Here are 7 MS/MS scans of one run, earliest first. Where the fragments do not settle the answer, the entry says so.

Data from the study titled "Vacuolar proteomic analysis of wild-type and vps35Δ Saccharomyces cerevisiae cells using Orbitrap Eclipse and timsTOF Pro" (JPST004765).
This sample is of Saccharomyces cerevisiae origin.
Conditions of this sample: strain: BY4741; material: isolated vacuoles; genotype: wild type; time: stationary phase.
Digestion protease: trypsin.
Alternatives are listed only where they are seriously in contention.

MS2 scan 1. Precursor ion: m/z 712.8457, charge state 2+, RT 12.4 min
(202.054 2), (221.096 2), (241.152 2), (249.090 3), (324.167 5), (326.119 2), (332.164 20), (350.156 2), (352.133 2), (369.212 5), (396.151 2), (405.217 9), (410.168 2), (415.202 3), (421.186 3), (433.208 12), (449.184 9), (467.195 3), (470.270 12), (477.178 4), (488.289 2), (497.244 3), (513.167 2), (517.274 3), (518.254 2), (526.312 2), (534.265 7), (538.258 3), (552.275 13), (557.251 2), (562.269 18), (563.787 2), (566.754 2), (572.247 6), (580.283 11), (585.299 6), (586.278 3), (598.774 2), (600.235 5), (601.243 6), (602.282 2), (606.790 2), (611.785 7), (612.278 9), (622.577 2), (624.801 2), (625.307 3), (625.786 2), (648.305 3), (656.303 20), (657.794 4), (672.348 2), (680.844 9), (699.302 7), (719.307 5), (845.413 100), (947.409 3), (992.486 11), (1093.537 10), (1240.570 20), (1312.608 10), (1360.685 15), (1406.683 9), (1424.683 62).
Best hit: IAM[Oxidation]TFPYDSHVK (0.99)
Share of listed intensity explained: 69%; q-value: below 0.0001; Species: Saccharomyces cerevisiae; Order not fixed by the main ion series: P6-Y7, S9-K12
Matched peaks:
mz,ion
221.096,internal M[Oxidation]T-CO
249.090,internal M[Oxidation]T
324.167,internal SHV
332.164,b3
369.212,b4-CH4SO
405.217,a4
415.202,b4-H2O
433.208,b4
467.195,internal AM[Oxidation]TF
470.270,y4
538.258,y9-H2O++
562.269,b5-H2O
580.283,b5
585.299,y5
611.785,y10-H2O++
612.278,y10-NH3++
656.303,y11++
680.844,precursor-CH4SO++
845.413,y7
992.486,y8
1093.537,y9
1240.570,y10
1424.683,precursor

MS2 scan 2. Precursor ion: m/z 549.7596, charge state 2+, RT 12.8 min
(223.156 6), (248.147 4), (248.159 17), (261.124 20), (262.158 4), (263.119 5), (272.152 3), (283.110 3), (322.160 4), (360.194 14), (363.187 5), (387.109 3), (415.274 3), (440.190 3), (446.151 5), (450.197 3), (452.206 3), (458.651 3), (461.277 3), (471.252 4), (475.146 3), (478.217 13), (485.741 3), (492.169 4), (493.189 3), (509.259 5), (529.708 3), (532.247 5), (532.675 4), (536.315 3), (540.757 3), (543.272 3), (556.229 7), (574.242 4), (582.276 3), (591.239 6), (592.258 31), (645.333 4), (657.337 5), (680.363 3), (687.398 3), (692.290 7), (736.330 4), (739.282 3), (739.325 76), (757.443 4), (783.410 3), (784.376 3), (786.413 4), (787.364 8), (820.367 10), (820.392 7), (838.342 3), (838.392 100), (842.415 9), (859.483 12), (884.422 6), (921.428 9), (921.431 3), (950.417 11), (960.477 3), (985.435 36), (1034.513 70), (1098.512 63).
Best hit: LM[Oxidation]VFNDDTK (0.99)
Share of listed intensity explained: 61%; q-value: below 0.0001; Species: Saccharomyces cerevisiae; Order not fixed by the main ion series: T8-K9
Matched peaks:
mz,ion
248.159,y2
261.124,b2
360.194,b3
363.187,y3
446.151,internal NDDT
478.217,y4
492.169,internal FNDD
540.757,precursor-H2O++
574.242,y5-H2O
592.258,y5
736.330,b6
739.325,y6
787.364,b7-CH4SO
820.392,y7-H2O
838.392,y7
921.428,y8-CH4SO
985.435,y8
1098.512,precursor

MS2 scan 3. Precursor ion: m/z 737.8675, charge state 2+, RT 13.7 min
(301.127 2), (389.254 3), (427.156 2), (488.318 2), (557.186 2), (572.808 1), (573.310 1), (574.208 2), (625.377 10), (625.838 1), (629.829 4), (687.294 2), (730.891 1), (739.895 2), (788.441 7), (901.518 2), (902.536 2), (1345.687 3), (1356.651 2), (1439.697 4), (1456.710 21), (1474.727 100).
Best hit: ESNNELYHVITR (0.99)
Share of listed intensity explained: 80%; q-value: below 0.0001; Species: Saccharomyces cerevisiae; Order not fixed by the main ion series: N4-E5, I10-R12
Matched peaks:
mz,ion
389.254,y3
427.156,b4-H2O
488.318,y4
557.186,b5-NH3
572.808,y9++
573.310,y9++ isotope
574.208,b5
625.377,y5
629.829,y10++
687.294,b6
788.441,y6
901.518,y7
1345.687,y11
1474.727,precursor

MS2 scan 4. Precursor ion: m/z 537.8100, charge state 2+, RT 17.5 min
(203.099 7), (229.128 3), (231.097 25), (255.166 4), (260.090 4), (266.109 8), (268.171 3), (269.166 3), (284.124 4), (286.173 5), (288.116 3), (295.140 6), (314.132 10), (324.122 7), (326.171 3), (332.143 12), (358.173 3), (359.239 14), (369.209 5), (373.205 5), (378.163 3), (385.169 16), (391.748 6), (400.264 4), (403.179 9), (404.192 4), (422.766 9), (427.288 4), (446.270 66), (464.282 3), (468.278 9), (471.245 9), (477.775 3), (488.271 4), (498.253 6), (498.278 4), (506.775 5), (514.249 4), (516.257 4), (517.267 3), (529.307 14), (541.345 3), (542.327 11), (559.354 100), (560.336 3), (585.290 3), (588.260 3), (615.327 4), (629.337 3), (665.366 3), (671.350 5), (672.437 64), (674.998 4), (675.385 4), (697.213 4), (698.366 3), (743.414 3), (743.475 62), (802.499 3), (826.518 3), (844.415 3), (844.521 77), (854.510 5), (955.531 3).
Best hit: TETALLSLAR (0.99)
Share of listed intensity explained: 73%; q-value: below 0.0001; Species: Saccharomyces cerevisiae; Order not fixed by the main ion series: T1-E2, L8-R10
Matched peaks:
mz,ion
203.099,a2
229.128,y2-NH3
231.097,b2
286.173,internal TAL
314.132,b3-H2O
332.143,b3
359.239,y3
385.169,b4-H2O
403.179,b4
422.766,y8++
427.288,internal LLSL
446.270,y4
498.253,b5-H2O
541.345,y5-H2O
542.327,y5-NH3
559.354,y5
672.437,y6
698.366,b7-H2O
743.475,y7
826.518,y8-H2O
844.521,y8

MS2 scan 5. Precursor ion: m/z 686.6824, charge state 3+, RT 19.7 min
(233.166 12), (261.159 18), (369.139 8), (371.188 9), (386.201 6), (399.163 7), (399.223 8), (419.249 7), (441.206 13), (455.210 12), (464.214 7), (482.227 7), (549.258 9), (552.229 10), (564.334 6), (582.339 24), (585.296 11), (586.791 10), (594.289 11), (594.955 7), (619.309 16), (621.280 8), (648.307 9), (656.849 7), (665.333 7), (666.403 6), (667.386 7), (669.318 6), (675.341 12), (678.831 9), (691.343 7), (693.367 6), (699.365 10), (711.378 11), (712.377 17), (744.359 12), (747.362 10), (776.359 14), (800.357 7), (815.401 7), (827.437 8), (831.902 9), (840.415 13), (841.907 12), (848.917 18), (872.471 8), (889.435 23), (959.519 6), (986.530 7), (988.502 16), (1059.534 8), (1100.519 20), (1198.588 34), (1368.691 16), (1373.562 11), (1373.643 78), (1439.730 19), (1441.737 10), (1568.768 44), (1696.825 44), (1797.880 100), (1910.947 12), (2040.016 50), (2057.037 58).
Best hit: FLTQEAGLVDSWEQLHGK (0.99)
Share of listed intensity explained: 40%; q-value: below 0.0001; Species: Saccharomyces cerevisiae; Order not fixed by the main ion series: D10-W12, Q14-K18
Matched peaks:
mz,ion
233.166,a2
261.159,b2
582.339,y5
619.309,b5
693.367,y6-H2O
711.378,y6
747.362,b7
840.415,y15-NH3++
848.917,y15++
959.519,b9
1198.588,y10
1368.691,y12
1439.730,y13
1568.768,y14
1696.825,y15
1797.880,y16
1910.947,y17

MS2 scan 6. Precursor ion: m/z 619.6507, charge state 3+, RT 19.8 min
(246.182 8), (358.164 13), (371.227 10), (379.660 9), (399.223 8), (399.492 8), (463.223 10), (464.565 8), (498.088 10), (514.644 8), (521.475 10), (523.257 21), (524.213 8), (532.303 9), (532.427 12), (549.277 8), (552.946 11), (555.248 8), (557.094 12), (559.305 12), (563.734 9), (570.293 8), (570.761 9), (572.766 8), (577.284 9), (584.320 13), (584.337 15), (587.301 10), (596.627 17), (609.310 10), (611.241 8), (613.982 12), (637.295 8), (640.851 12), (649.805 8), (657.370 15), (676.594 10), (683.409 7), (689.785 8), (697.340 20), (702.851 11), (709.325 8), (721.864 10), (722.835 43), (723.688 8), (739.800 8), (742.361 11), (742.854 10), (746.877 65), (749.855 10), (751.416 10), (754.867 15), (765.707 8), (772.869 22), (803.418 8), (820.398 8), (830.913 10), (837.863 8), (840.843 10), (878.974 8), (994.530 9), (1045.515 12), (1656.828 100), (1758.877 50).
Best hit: VTIVFDHPAEDFPELK (0.60); or another sequence or form (0.40)
Matched peaks:
mz,ion
371.227,y3-H2O
523.257,y9++
552.946,y14+++
613.982,precursor-NH3+++
657.370,b6-H2O
722.835,y12++
820.398,y14-NH3++
1045.515,y9
1656.828,y14

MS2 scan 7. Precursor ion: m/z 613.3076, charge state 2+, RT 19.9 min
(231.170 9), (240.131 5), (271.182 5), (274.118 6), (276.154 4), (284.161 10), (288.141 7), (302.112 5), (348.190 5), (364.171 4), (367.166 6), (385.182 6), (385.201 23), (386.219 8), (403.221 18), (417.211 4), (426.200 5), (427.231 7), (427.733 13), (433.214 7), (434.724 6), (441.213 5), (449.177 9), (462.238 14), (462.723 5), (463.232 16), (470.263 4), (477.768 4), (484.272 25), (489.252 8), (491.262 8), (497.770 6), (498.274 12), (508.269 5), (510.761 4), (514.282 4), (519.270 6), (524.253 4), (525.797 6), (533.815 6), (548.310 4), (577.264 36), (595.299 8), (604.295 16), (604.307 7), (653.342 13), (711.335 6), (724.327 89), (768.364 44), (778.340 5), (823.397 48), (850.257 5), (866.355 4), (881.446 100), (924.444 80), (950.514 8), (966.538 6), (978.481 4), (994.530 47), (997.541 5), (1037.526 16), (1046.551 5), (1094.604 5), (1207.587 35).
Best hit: STITVFDWEK (0.99)
Share of listed intensity explained: 45%; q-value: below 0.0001; Species: Saccharomyces cerevisiae; Order not fixed by the main ion series: S1-T2, E9-K10
Matched peaks:
mz,ion
274.118,internal DW-CO
276.154,y2
284.161,b3-H2O
302.112,internal DW
348.190,internal TVF
385.201,b4-H2O
403.221,b4
449.177,internal FDW
462.238,y3
462.723,y7++
484.272,b5-H2O
510.761,y8-NH3++
519.270,y8++
577.264,y4
604.307,precursor-H2O++
724.327,y5
823.397,y6
924.444,y7
1037.526,y8